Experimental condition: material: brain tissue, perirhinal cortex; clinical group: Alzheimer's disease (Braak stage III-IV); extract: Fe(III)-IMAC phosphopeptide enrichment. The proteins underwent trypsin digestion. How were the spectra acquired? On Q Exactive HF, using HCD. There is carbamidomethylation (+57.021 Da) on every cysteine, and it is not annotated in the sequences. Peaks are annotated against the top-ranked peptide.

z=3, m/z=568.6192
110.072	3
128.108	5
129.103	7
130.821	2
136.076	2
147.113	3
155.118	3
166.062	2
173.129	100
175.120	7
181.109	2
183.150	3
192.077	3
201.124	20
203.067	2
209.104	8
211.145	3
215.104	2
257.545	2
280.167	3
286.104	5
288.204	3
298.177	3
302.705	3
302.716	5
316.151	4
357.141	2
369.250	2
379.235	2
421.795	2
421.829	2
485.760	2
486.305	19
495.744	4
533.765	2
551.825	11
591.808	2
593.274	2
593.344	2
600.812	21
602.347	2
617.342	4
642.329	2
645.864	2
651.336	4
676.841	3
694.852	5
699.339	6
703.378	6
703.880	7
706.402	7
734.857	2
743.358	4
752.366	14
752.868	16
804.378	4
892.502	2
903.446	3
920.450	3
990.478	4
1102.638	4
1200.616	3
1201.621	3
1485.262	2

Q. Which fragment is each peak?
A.
y1+ +R: 175.120
y2+ +L: 288.204
y4+ +PT: 486.305
y6+ +HT(+79.97): 804.378
y7+ +V: 903.446
y8+ +S: 990.478
y8++: 495.744
y10+ +PL: 1200.616
y10++: 600.812
y11++ +T: 651.336
y12++ +S: 694.852
y13++ +D: 752.366
b2+ +TV: 201.124
b3+ +D: 316.151
y6-H3PO4+: 706.402
y8-H3PO4+: 892.502
y10-H3PO4+: 1102.638
y10-H3PO4++: 551.825
y10-H2O++: 591.808
y11-H3PO4++: 602.347
y11-H2O++: 642.329
y12-H3PO4++: 645.864
y13-H3PO4++: 703.378
y13-H2O++: 743.358
a2+: 173.129
internal-PL-CO: 183.150
internal-DS: 203.067
internal-PL: 211.145
internal-VD: 215.104
internal-PLS-H2O: 280.167
internal-PLS: 298.177
imm(H): 110.072
y13-H3PO4++ 13C: 703.880
y13++ 13C: 752.868
y10+ 13C: 1201.621

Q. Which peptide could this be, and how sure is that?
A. TVDSTPLSVHT(+79.97)PTLR
Assignment confidence: 99%
Lower-ranked matches: nothing close

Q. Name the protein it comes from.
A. Serine/threonine-protein kinase MRCK alpha (CDC42BPA, Q5VT25), residues 982 to 996.

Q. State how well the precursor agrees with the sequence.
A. Error in ppm: +3.9 (calculated m/z 568.6170).

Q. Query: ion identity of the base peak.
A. That's a2+ at m/z 173.129, in other words the first 2 residues (TV), charge 1+, minus CO.